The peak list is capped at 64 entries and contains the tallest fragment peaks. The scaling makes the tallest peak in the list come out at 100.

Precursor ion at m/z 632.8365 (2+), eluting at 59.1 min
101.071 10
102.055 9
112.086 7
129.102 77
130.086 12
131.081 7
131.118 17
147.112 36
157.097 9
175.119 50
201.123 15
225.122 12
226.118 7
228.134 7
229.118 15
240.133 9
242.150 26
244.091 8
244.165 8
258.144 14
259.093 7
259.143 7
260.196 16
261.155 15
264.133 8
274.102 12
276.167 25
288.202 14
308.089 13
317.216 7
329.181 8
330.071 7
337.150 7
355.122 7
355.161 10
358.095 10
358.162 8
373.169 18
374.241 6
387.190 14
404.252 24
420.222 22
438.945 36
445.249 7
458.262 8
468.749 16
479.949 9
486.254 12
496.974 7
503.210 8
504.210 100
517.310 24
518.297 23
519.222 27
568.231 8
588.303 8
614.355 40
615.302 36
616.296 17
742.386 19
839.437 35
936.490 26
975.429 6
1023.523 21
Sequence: IQSPPPAQNNAK (0.90)
Formula: C54H89N17O18
Theoretical neutral mass: 1263.6571 Da
Precursor mass error: +1.0 ppm
Precursor neutral mass: 1263.658 Da
Order taken from the database: I1-Q2, P6-A11
Labelled peaks:
101.071  Q immonium
129.102  y1-18
130.086  y1-17
147.112  y1
201.123  y2-17
225.122  b2-17
242.150  b2
329.181  b3
420.222  y8(2+)
468.749  y9(2+)
742.386  y7
839.437  y8
936.490  y9
1023.523  y10

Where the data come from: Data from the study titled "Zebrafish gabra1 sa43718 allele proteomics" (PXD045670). Source species: Danio rerio. The sample: material: whole brain homogenate. Protease used: trypsin. The instrument used was Q Exactive.